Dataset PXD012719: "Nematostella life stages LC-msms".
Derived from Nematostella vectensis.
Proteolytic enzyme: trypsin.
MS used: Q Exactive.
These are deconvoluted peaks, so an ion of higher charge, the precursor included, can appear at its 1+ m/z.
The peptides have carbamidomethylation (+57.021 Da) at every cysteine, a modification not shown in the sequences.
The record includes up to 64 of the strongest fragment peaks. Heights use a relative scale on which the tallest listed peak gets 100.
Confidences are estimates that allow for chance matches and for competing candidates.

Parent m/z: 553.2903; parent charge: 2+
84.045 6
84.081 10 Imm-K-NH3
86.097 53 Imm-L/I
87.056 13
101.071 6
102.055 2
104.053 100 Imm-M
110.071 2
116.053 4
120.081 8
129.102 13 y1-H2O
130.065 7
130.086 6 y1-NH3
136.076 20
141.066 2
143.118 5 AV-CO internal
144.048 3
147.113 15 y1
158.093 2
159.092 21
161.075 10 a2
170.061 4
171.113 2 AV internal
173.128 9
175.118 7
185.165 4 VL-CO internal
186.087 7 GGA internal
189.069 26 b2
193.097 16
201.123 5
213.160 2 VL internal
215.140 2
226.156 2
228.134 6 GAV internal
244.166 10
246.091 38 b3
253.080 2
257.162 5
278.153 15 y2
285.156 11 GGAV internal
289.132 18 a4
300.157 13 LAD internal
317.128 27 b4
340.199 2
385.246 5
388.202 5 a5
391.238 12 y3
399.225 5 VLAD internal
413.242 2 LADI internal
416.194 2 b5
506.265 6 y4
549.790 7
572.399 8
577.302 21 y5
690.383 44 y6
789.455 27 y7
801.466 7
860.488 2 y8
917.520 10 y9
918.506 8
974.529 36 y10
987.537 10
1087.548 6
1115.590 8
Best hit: MGGAVLADIMK
Chance of being right: 0.99
PTMs: none | Molecular formula: C47H84N12O14S2 | Theoretical neutral mass: 1104.5671 Da | From protein: Uncharacterized protein (NEMVEDRAFT_v1g186733, A7S7W1) | Species: Nematostella vectensis | Observed mass: 1104.566 Da | Cleavage: one end was not made by the enzyme | Residues the ladder does not order: none